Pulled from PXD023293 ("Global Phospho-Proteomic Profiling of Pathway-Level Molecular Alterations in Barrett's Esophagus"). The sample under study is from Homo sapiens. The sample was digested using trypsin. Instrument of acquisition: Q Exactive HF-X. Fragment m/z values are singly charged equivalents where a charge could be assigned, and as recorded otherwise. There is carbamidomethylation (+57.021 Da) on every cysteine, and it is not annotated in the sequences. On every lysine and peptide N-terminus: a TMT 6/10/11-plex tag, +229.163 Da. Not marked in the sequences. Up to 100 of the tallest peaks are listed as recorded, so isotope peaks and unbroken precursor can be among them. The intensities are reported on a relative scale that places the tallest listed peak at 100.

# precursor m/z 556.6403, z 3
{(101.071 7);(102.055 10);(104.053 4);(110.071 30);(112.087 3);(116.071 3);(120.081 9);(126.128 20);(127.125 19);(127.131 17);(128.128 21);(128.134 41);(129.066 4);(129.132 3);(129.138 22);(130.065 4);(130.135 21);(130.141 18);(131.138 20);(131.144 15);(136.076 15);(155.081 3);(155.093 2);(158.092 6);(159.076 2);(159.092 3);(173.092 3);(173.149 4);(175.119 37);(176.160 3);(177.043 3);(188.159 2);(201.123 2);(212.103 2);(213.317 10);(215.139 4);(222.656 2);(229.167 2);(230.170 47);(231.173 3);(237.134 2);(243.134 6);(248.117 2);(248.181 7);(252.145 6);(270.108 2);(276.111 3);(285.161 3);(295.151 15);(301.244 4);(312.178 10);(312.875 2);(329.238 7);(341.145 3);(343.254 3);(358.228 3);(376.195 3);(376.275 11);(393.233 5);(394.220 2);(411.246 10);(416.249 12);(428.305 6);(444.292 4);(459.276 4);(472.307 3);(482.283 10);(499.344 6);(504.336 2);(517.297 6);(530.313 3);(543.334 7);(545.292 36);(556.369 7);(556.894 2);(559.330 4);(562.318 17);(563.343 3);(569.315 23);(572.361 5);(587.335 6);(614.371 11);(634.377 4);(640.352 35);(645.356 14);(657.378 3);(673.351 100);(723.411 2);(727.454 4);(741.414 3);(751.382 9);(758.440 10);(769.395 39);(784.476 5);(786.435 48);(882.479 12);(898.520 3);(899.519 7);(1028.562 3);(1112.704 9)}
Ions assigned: y1 (175.12) | y2 (312.18) | y3 (411.25) | y4 (482.28) | y5 (569.32) | y5 2+ (285.16) | y6 (640.35) | y7 (769.40) | y8 (882.48) | y10 2+ (562.32) | b1 (416.25) | b2 (545.29) | b3 (673.35) | b4 (786.44) | b5 (899.52) | b6 (1028.56) | y1-NH3 (158.09) | y2-NH3 (295.15) | y3-H2O (393.23) | y3-NH3 (394.22) | y7-H2O (751.38) | y7-H2O 2+ (376.20) | a2 (517.30) | a3 (645.36) | a4 (758.44) | AS internal (159.08) | LE-CO internal (215.14) | VH internal (237.13) | LE internal (243.13) | immonium Q (101.07) | immonium E (102.06) | immonium H (110.07) | immonium R-NH3 (112.09) | immonium W (159.09) | cleaved tag (230.17) | reporter ion (126.13) | reporter ion (127.13) | reporter ion (127.13) | reporter ion (128.13) | reporter ion (128.13) | reporter ion (129.13) | reporter ion (129.14) | reporter ion (130.14) | reporter ion (130.14) | reporter ion (131.14) | reporter ion (131.14) | cleaved tag isotope (231.17)
Leading candidate: WEQLLEASAVHR (high, 99%)
Modifications: only the fixed ones
Elemental formula: C72[13C]4H119N20[15N]O21
Precursor mass error: -0.2 ppm
Share of listed intensity explained: 77%
Backbone bonds with an ion: 11 of 11
Neutral mass: 1666.899 Da